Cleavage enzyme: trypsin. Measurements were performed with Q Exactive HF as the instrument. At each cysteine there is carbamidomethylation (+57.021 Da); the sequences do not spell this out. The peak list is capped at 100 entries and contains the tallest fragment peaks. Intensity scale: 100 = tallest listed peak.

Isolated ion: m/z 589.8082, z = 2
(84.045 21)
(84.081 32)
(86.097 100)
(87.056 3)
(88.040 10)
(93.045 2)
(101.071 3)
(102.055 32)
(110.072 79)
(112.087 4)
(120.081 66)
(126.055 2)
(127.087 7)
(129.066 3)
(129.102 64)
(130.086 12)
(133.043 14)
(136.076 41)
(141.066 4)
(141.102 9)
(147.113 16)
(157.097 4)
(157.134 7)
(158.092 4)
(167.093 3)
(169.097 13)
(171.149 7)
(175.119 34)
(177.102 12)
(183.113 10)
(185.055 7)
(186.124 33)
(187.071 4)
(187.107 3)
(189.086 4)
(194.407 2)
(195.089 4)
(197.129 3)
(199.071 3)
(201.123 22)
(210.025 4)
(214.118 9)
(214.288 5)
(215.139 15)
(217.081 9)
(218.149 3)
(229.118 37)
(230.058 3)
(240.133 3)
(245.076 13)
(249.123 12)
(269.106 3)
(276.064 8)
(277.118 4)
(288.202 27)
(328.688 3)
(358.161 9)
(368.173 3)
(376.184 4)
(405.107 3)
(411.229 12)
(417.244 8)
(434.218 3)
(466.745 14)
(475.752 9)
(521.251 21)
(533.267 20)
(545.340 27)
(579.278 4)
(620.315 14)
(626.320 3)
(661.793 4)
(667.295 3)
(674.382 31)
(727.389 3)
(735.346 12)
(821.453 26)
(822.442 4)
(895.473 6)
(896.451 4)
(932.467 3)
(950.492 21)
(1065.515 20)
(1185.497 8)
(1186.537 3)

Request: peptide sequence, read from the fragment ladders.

The precursor sits at m/z 589.8082 with charge 2+, so the neutral mass is 1177.602 Da.

y ions in order from the C-terminus, measured from water plus a proton (19.018):
y1 175.119: +156.101 = R
y2 288.202: +113.083 = L/I
y3 417.244: +129.042 = E
y4 545.340: +128.096 = K
y5 674.382: +129.042 = E
y6 821.453: +147.071 = F
y7 950.492: +129.039 = E
y8 1065.515: +115.023 = D
Gap between the last y ion and the whole peptide (MH+): 113.09 = L/I

Reading the b ions from the N-terminus, with a proton (1.007) as the start:
b2 229.118: +228.111 = a gap, perhaps D + L/I, or E + V, or M + P
b3 358.161: +129.043 = E

The peptide matched here is LDEFEKELR; its mass is calculated as 1177.598 Da. The masses do not tell L from I, so that choice is not read from the ladders.

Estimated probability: 99%
Fragment ions: 84.045 -> Imm-E-H2O | 84.081 -> Imm-K-NH3 | 86.097 -> Imm-L/I | 88.040 -> Imm-D | 102.055 -> Imm-E | 112.087 -> Imm-R-NH3 | 120.081 -> Imm-F | 158.092 -> y(1)-NH3 | 175.119 -> y(1) | 201.123 -> a(2) | 217.081 -> internal DE-CO | 229.118 -> b(2) | 245.076 -> internal DE | 249.123 -> internal EF-CO | 277.118 -> internal EF | 288.202 -> y(2) | 328.688 -> y(5)-H2O^2 | 358.161 -> b(3) | 411.229 -> y(6)^2 | 417.244 -> y(3) | 466.745 -> y(7)-H2O^2 | 475.752 -> y(7)^2 | 533.267 -> y(8)^2 | 545.340 -> y(4) | 674.382 -> y(5) | 821.453 -> y(6) | 950.492 -> y(7) | 1065.515 -> y(8)